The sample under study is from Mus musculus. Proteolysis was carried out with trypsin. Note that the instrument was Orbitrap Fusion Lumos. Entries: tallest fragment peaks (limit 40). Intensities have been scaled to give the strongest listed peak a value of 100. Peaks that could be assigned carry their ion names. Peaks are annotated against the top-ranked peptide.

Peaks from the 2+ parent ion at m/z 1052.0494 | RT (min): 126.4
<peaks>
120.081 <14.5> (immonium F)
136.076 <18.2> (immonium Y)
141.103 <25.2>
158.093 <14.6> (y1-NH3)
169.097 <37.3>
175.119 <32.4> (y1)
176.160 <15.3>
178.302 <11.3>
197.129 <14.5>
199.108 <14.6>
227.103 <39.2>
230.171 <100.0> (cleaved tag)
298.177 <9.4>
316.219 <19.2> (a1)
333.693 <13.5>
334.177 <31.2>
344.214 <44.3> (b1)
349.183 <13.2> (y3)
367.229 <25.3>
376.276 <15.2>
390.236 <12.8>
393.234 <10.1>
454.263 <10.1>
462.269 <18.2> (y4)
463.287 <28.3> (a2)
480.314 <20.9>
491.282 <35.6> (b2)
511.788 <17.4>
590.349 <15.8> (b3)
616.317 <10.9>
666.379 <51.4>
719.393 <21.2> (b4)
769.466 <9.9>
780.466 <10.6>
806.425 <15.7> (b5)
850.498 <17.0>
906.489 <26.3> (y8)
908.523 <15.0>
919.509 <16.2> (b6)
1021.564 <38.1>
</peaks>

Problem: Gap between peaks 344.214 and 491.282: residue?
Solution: The match is phenylalanine (F): gap 147.068, residue mass 147.068.

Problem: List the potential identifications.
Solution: [+229.1629]-NFVESLYDTTLELSSR (prob. 0.99)

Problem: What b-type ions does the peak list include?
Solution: b1, b2, b3, b4, b5 and b6.

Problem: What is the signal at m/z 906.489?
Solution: m/z: 906.489 | Ion: y8 | Description: the last 8 residues (TTLELSSR), charge 1+